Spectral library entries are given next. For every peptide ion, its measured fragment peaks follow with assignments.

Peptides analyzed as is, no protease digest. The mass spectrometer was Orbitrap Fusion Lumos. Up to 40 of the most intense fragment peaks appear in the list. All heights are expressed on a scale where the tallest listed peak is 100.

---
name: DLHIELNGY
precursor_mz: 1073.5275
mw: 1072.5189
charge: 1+
mz: [110.071,120.080,129.102,178.153,251.149,366.175,381.195,451.264,479.259,493.275,505.168,580.305,608.302,618.252,672.570,692.331,693.390,708.353,721.386,722.389,764.464,808.435,819.406,829.387,835.428,836.430,845.410,846.415,892.449,893.451,894.439,959.504,970.470,1028.522,1029.498,1039.486,1056.516,1057.370,1057.498,1062.523]
rel: [6,3,3,5,5,82,3,5,50,6,3,7,69,4,3,3,6,5,30,72,4,8,4,6,16,63,12,34,8,33,4,11,4,4,4,8,37,5,100,9]
label: ["immonium H",null,null,null,"LH internal","b3",null,"a4","b4","LHIE internal",null,"a5","b5",null,null,null,"a6","y6","b6",null,null,null,null,null,"b7",null,"y7",null,"b8",null,null,null,null,null,null,null,null,null,null,null]
ID confidence: 99%